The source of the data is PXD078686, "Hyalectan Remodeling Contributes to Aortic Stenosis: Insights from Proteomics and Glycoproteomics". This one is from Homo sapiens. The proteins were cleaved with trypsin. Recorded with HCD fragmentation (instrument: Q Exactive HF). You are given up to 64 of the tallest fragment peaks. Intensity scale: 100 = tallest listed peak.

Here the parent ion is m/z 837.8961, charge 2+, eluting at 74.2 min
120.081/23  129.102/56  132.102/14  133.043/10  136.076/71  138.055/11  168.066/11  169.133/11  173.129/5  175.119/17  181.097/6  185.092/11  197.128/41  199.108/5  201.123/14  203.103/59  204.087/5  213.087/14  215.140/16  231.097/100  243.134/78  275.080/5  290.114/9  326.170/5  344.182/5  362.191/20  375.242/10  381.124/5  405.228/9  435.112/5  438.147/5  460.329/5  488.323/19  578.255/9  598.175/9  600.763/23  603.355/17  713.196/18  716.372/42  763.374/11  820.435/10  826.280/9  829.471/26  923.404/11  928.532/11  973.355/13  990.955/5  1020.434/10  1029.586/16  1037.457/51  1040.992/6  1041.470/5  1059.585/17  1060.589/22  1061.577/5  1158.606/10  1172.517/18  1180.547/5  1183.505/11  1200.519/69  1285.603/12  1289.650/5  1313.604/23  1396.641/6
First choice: KVFLDC[+57.0215]C[+57.0215]NYITEL
Certainty: 0.99
Elemental formula: C74H115N17O23S2
Calculated mass: 1673.7793 Da
Protein: Complement C3 (C3, P01024)
Residues: 722-734
Organism: Homo sapiens
Observed mass: 1673.778 Da
Termini: one end was not made by the enzyme
Annotated peaks:
mz,ion
243.134,y_2-H2O
136.076,imm. Y
1200.519,b_9
1037.457,b_8
600.763,b_9^2
120.081,imm. F
1313.604,b_10
362.191,y_3
488.323,b_4
1172.517,a_9
603.355,b_5
132.102,y_1
1285.603,a_10
1183.505,b_9-NH3
923.404,b_7
763.374,b_6
133.043,imm. C(cam)
375.242,b_3
1020.434,b_8-NH3
598.175,int C[+57.0215]C[+57.0215]NY
1396.641,b_11-H2O
438.147,int C[+57.0215]NY
460.329,a_4
344.182,y_3-H2O
435.112,int C[+57.0215]C[+57.0215]N